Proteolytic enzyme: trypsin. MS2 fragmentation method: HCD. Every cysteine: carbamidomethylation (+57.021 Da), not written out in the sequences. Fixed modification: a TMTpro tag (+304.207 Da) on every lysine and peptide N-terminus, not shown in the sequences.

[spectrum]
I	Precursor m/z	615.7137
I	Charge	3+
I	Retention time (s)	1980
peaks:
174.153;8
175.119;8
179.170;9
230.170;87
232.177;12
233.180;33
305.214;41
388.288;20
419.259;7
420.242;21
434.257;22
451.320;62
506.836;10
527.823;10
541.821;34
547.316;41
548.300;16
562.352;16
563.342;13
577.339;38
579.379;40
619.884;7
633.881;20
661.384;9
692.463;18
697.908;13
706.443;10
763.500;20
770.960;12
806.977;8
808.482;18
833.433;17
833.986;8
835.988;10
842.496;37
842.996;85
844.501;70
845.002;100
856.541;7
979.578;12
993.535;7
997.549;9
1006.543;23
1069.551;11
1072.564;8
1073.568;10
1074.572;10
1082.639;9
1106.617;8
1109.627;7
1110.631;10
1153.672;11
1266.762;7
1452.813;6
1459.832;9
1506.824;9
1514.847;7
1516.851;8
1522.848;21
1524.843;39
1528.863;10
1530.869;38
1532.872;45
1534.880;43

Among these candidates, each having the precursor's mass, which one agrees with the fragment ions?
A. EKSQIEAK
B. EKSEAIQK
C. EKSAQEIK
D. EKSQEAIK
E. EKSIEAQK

Option B.

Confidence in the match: very strong
Annotated peaks: y1 = 451.320 | y2 = 579.379 | y3 = 692.463 | y4 = 763.500 | y6 = 979.578 | y7++ = 706.443 | b1 = 434.257 | b4 = 1082.639 | b4++ = 541.821 | b5 = 1153.672 | b5++ = 577.339 | b6 = 1266.762 | b6++ = 633.881 | b7++ = 697.908 | y2-NH3 = 562.352 | whole tag = 305.214